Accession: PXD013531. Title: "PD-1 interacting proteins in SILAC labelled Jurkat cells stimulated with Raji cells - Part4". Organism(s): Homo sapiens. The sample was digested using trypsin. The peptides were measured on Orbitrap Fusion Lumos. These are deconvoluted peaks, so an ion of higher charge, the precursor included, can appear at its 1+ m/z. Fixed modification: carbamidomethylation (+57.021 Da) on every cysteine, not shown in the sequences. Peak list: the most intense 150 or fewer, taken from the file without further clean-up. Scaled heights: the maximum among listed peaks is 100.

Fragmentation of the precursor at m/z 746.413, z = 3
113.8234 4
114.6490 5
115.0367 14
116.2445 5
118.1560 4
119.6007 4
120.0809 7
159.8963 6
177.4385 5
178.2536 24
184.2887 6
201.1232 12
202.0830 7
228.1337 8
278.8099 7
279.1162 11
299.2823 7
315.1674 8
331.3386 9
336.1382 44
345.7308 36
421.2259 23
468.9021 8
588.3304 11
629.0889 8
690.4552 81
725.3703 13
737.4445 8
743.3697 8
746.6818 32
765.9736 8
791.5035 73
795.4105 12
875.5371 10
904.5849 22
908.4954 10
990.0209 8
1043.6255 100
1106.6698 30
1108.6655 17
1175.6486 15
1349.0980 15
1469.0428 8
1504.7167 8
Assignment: MSVQPTVSLGGFEITPPVVLR(+10.01)
Certainty: 0.60
Observed mass: 2236.217 Da
Fragment assignments:
Imm-F	120.0809
int(LGG)	228.1337
int(SVQ)	315.1674
y6++	345.7308
y6	690.4552
b7-H2O	725.3703
b7	743.3697
y7	791.5035
y8	904.5849